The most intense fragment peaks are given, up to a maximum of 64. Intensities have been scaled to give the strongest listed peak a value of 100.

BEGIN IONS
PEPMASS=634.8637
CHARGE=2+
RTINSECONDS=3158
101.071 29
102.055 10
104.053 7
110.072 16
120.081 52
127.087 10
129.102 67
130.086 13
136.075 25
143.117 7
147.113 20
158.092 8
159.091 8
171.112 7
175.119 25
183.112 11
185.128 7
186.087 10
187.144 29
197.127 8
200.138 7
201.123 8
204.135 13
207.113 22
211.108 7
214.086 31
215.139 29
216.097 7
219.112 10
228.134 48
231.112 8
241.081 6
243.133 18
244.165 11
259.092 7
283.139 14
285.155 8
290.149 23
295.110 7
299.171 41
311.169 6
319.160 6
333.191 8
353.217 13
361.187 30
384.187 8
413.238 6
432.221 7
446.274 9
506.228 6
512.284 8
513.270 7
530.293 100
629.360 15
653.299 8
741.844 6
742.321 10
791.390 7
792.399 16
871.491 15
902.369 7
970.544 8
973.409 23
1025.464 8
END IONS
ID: INAVELVPGQTK (prob. 99%)
Mods: none
Backbone bonds with an ion: 6 of 11
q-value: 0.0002
Protein match: Transglutaminase-like domain-containing protein (DPMN_092278, A0A9D4L232)
Protein positions: 617-628
Observed mass: 1267.713 Da
Annotation:
147.113,y1
530.293,y5
629.360,y6
871.491,y8
228.134,b2
299.171,b3
129.102,y1-H2O
130.086,y1-NH3
512.284,y5-H2O
513.270,y5-NH3
211.108,b2-NH3
200.138,a2
283.139,int PGQ
285.155,int NAV
384.187,int PGQT
413.238,int AVEL
101.071,imm. Q
102.055,imm. E

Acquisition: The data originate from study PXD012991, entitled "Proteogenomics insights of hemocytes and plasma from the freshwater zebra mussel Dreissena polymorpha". The sample material stems from Dreissena polymorpha. Proteins were subjected to digestion with trypsin. The peptides were measured on Q Exactive.